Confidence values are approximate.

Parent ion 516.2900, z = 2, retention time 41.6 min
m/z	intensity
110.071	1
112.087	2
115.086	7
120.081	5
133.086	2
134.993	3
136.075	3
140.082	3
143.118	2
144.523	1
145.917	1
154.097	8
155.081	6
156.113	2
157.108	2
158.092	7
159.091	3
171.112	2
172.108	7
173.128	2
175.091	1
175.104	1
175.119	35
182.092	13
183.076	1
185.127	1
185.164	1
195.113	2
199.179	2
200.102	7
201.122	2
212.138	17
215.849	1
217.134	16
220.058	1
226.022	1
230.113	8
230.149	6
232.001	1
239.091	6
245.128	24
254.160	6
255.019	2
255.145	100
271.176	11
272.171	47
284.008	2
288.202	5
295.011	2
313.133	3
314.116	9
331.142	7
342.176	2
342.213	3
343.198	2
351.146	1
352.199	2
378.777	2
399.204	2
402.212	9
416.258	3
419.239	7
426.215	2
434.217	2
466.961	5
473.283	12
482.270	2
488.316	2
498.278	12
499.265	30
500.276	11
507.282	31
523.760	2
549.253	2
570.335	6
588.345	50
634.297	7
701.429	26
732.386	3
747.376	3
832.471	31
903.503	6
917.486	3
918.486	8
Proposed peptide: QAMLATQLR (confidence 90%)
Molecular formula: C43H78N14O13S | Mass error: +5.9 ppm | Explained intensity: 40% | Protein: Glypican-1 (GPC1, P35052) | Measured neutral mass: 1030.565 Da | Stretches of unproven order: A5-T6
Marked peaks: 112.087 Imm-R-NH3, 157.108 y1-H2O, 158.092 y1-NH3, 172.108 a2, 175.119 y1, 182.092 b2-H2O, 183.076 b2-NH3, 200.102 b2, 271.176 y2-NH3, 288.202 y2, 313.133 b3-H2O, 314.116 b3-NH3, 331.142 b3, 342.213 y6-H2O(2+), 343.198 TQL internal, 416.258 y3, 426.215 b4-H2O, 500.276 y4-NH3, 507.282 precursor-H2O(2+), 570.335 y5-H2O, 588.345 y5, 701.429 y6, 832.471 y7, 903.503 y8

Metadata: Source species: Homo sapiens. Method used for fragmentation: HCD.